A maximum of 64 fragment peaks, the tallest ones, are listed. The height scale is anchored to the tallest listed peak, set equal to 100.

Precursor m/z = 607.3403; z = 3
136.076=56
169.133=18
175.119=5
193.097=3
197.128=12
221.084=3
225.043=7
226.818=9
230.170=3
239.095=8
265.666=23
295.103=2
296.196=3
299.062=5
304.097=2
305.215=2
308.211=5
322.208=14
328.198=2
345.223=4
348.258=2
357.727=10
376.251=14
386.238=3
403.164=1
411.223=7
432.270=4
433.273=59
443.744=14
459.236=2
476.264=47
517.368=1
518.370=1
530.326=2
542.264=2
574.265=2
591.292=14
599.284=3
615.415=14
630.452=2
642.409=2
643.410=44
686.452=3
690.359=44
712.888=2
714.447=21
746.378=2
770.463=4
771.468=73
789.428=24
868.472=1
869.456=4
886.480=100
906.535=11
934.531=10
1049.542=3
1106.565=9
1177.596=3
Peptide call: [TMTpro]-AGPLAGYPVVDMGIR
Estimated probability: 99%
Intensity explained: 85% | Observed mass: 1818.999 Da
Fragment annotation: y1 +R 175.119, y3 +GI 345.223, y4 +M 476.264, y5 +D 591.292, y6 +V 690.359, y7 +V 789.428, y8 +P 886.480, y8++ 443.744, y9 +Y 1049.542, y10 +G 1106.565, y11 +A 1177.596, b1 +[TMTpro]-A 376.251, b2 +G 433.273, b3 +P 530.326, b4 +L 643.410, b5 +A 714.447, b6 +G 771.468, b7 +Y 934.531, y3-NH3 328.198, y4-NH3 459.236, y5-NH3 574.265, y8-H2O 868.472, y8-NH3 869.456, a1 348.258, a4 615.415, a5 686.452, a7 906.535, PV-CO internal 169.133, PV internal 197.128, PVV internal 296.196, DMG internal 304.097, VDMG internal 403.164, PVVD internal 411.223, PVVDM internal 542.264, PVVDMG internal 599.284, imm. Y 136.076, whole tag 305.215

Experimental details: The proteins were cleaved with trypsin. Instrument for these spectra: Orbitrap Fusion Lumos.